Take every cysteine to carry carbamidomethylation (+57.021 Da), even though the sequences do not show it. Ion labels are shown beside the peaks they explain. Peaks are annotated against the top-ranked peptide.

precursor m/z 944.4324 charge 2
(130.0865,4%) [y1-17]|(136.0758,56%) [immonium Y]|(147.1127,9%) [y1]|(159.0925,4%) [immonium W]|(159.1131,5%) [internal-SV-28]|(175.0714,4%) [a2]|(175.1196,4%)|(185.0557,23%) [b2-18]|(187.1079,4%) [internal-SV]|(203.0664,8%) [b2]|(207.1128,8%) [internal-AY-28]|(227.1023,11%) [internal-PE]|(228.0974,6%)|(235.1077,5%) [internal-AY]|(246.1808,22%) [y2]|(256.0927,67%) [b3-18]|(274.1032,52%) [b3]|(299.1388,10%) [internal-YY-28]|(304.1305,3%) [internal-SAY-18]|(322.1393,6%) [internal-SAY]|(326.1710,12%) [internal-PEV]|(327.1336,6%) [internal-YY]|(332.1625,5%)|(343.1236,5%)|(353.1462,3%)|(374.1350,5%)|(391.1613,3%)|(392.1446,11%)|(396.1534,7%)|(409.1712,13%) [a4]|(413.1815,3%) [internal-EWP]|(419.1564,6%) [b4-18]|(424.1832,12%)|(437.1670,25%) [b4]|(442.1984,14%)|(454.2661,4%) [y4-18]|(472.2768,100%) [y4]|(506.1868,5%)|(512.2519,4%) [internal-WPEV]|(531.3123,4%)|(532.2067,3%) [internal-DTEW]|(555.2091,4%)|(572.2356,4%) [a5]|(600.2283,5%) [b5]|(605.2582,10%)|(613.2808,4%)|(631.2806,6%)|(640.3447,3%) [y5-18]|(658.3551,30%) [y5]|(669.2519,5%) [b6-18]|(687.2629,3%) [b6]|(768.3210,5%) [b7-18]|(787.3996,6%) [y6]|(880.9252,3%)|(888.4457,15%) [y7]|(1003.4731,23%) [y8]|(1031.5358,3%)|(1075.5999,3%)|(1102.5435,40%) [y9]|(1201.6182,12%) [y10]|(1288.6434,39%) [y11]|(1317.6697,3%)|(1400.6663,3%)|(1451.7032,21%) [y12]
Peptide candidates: {"DSAYYSVVDTEWPEVK": 0.99}
PTMs: none
Formula: C86H122N18O30
Calculated monoisotopic mass: 1886.8574 Da
Mass error: -3.8 ppm
Intensity explained: 85%
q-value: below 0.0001
From protein: Acetyltransferase, GNAT family (MXAN_1062, Q1DDF0)
Residues: 187-202
Protein's organism: Myxococcus xanthus
Stretches of unproven order: D1-S2, P13-E14

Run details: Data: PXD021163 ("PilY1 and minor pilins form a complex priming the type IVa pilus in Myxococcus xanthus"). organism=Myxococcus xanthus DK 1622. Experimental condition: strain: DK1622 derivative. Peptides were generated by digestion with trypsin. Run on Q Exactive.